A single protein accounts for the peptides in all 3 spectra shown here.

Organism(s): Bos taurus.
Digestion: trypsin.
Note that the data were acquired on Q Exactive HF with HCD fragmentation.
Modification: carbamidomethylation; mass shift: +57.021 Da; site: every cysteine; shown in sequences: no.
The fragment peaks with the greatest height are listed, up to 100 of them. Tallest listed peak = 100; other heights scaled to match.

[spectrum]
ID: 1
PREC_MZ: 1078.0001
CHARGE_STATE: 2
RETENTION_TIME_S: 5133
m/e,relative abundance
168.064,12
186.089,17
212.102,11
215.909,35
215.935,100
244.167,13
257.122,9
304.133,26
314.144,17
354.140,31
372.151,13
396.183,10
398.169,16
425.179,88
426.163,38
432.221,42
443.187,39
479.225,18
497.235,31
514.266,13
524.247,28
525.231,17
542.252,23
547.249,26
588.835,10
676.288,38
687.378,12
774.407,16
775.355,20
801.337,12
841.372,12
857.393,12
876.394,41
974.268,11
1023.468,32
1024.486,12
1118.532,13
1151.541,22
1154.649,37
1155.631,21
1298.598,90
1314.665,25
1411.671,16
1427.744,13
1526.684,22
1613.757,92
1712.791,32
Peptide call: EGANAVSDIFQFTVEDGGGNK, confident
Identified fragments:
mz,ion
186.089,int. AN
257.122,int. ANA
314.144,int. GANA
354.140,b4-18
372.151,b4
425.179,b5-18
426.163,b5-17
432.221,y5
443.187,b5
524.247,b6-18
525.231,b6-17
542.252,b6
547.249,y6
676.288,y7
775.355,y8
857.393,b9
876.394,y9
1023.468,y10
1151.541,y11
1298.598,y12
1411.671,y13
1526.684,y14
1613.757,y15
1712.791,y16

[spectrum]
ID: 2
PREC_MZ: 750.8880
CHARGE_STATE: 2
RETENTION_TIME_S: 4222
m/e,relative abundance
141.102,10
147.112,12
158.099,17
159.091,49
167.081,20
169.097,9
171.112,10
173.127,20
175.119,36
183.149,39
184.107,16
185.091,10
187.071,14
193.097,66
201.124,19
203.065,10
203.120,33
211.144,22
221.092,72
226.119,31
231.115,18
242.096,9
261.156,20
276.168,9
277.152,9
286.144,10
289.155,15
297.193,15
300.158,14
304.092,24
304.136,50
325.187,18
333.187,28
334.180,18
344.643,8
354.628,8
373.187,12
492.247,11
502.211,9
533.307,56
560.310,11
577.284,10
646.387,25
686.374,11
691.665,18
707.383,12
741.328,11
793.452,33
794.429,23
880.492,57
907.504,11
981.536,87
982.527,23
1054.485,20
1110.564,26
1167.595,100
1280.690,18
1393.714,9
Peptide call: GYLGETSFISIGTR, confident
Identified fragments:
mz,ion
171.112,int. LG
173.127,int. IS-28
175.119,y1
187.071,int. GE
193.097,a2
201.124,int. IS
221.092,b2
276.168,y2
277.152,int. YL
300.158,int. LGE
333.187,y3
334.180,b3
373.187,b4-18
533.307,y5
646.387,y6
793.452,y7
880.492,y8
981.536,y9
1110.564,y10
1167.595,y11
1280.690,y12

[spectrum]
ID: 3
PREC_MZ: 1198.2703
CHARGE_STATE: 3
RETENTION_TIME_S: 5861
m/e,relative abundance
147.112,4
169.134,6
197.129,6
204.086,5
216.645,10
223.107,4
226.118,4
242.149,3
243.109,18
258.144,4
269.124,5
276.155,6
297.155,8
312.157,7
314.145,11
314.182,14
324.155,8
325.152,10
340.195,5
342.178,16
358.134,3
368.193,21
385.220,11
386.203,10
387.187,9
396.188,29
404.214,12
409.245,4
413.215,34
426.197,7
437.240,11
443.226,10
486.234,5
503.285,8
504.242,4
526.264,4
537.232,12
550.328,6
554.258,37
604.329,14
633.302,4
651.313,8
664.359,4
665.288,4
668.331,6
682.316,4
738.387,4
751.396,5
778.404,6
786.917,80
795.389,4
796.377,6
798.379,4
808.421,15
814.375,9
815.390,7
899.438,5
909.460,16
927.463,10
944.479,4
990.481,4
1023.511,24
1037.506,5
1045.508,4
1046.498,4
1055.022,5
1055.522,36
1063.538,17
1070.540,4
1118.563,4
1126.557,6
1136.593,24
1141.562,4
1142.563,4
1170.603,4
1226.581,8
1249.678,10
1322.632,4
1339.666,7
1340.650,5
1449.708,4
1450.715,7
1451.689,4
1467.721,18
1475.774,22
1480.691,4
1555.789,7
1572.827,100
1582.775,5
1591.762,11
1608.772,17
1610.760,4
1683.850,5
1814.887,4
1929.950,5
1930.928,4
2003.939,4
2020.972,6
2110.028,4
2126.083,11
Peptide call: AGNVAPGTFTFYLQPVDNQPPEILNTGFTVQEK, confident
Identified fragments:
mz,ion
147.112,y1
169.134,int. PV-28
197.129,int. PV
226.118,int. QP
242.149,int. LQ
243.109,b3
258.144,y2-18
276.155,y2
312.157,int. PVD
314.182,a4
324.155,int. PPE
325.152,b4-17
342.178,b4
358.134,int. DNQ
385.220,a5
386.203,y3-18
387.187,y3-17
396.188,b5-17
404.214,y3
413.215,b5
426.197,int. PVDN
437.240,int. PPEI
503.285,y4
504.242,int. PGTFT
554.258,int. PVDNQ
604.329,y5
651.313,b8-17
668.331,b8
738.387,y13^2
751.396,y6
778.404,y14-17^2
786.917,y14^2
798.379,b9-17
808.421,y7
909.460,y8
1023.511,y9
1045.508,b11-18
1046.498,b11-17
1055.022,y19-17^2
1136.593,y10
1226.581,b12
1249.678,y11
1322.632,b13-17
1339.666,b13
1449.708,b14-18
1450.715,b14-17
1467.721,b14
1475.774,y13
1555.789,y14-17
1572.827,y14
1683.850,y15-17
1929.950,y17
2003.939,b19-17
2020.972,b19
2126.083,y19

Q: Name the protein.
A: FRAS1-related extracellular matrix protein 2 (FREM2, F1MFH3).